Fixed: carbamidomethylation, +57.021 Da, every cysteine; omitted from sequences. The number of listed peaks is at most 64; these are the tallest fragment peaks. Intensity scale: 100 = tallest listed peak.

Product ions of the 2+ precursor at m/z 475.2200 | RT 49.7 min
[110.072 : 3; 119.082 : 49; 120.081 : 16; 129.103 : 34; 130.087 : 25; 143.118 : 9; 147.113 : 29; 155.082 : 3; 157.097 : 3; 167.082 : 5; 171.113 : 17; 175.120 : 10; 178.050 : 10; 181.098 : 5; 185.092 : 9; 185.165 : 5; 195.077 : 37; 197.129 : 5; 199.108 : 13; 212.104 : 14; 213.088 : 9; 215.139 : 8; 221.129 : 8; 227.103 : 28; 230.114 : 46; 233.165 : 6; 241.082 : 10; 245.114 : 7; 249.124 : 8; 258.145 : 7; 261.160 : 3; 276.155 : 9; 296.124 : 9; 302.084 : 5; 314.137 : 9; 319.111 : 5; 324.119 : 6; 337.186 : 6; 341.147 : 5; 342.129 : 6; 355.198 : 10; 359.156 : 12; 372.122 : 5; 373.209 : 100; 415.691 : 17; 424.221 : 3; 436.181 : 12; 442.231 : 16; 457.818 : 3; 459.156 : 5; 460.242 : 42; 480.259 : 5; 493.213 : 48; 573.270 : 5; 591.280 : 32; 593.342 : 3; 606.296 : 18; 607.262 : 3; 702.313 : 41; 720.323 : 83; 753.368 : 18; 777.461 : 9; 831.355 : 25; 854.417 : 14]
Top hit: TQEMSPEK (confident, 99%)
Modified residues: none
Protein: Nucleotide exchange factor SIL1 (SIL1, Q9H173)
Protein's organism: Homo sapiens
Observed mass: 948.425 Da
Fragment assignments: {"y1-18": 129.103, "y1-17": 130.087, "y1": 147.113, "int. SP-28": 157.097, "int. SP-18": 167.082, "int. SP": 185.092, "int. PE-28": 199.108, "b2-18": 212.104, "b2-17": 213.088, "int. PE": 227.103, "b2": 230.114, "y2-18": 258.145, "y2": 276.155, "int. SPE-18": 296.124, "int. SPE": 314.137, "b3-18": 341.147, "b3-17": 342.129, "y3-18": 355.198, "b3": 359.156, "y3": 373.209, "y7-18^2+": 415.691, "y4-18": 442.231, "y4": 460.242, "y5-18": 573.270, "y5": 591.280, "y6-18": 702.313, "y6": 720.323, "y7-17": 831.355}

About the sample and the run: Sample: Homo sapiens. Fragmentation was done with HCD.